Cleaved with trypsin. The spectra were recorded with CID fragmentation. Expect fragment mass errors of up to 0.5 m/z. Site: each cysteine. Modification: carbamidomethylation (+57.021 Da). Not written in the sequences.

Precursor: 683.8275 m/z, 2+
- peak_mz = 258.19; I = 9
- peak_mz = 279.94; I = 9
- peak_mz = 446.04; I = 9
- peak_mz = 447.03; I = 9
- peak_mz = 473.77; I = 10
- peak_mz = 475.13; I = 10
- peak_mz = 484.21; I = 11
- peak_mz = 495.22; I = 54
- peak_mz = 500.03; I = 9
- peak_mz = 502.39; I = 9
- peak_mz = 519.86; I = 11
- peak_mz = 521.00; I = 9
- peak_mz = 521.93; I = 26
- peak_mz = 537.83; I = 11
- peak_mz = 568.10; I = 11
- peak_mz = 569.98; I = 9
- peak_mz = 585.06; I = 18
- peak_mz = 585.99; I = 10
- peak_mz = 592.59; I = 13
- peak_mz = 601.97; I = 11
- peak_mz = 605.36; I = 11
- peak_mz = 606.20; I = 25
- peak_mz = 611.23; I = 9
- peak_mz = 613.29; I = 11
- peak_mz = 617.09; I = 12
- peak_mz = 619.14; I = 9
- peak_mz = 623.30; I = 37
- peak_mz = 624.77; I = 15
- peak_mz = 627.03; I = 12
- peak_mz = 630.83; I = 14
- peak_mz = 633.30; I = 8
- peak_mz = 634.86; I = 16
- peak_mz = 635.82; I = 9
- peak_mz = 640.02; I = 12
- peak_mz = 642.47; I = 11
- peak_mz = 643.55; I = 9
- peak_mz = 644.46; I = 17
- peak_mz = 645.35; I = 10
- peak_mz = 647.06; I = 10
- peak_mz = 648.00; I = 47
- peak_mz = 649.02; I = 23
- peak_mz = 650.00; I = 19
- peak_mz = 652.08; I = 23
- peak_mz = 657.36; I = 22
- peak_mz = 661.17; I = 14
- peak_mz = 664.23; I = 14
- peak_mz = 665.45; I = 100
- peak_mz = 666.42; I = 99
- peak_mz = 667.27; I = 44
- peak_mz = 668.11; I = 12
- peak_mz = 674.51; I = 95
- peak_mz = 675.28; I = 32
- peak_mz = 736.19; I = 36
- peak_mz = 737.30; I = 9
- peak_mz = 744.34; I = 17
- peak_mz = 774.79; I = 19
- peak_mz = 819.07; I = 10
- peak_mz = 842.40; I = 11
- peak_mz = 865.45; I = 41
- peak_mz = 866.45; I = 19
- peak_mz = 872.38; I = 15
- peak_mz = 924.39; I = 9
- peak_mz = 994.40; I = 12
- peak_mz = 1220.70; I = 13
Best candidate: LGDSEEIQGYQK, confident, 99%
Calculated mass: 1365.6412 Da; Error: -0.6 ppm; Share of listed intensity explained: 29%; Bond coverage: 5 of 11
Annotation:
  258.19 a(3) or y(2)-NH3
  484.21 b(5)-H2O
  495.22 y(4)
  605.36 y(5)-H2O
  613.29 b(6)-H2O
  623.30 y(5)
  674.51 precursor-H2O 2+
  736.19 y(6)
  737.30 y(6) isotope
  744.34 b(7)
  865.45 y(7)
  866.45 y(7) isotope
  872.38 b(8)
  994.40 y(8)